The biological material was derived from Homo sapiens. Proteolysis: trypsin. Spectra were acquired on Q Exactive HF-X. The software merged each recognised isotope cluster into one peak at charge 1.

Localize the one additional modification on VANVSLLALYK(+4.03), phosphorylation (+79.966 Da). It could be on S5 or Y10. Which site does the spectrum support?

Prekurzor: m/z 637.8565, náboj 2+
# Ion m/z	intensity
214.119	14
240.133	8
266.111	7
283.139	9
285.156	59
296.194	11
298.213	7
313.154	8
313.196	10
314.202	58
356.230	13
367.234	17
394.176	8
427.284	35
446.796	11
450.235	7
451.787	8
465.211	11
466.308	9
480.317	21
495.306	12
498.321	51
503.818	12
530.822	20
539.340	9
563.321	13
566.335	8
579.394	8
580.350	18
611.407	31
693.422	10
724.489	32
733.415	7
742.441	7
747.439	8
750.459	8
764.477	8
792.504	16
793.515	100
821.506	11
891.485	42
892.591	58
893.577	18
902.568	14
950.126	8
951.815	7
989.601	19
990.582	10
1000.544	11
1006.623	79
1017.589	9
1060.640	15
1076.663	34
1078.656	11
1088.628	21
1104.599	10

S5 fits y2 at 314.202, y3 at 427.284 and y4 at 498.321; the alternative, Y10, fails to. Result: site S5, VANVS(+79.97)LLALYK(+4.03).

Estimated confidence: 99%
Peak labels: 793.515 = y7-H3PO4 | 1006.623 = y9-H3PO4 | 285.156 = b3 | 892.591 = y8-H3PO4 | 314.202 = y2 | 498.321 = y4 | 891.485 = y7 | 427.284 = y3 | 724.489 = y6 | 611.407 = y5 | 214.119 = internal NV | 503.818 = y9-H3PO4²⁺ | 446.796 = y8-H3PO4²⁺ | 465.211 = internal S(+79.97)LLA | 1104.599 = y9 | 539.340 = y10-H3PO4²⁺ | 566.335 = b6-H3PO4 | 750.459 = b8-H3PO4 | 298.213 = internal LLA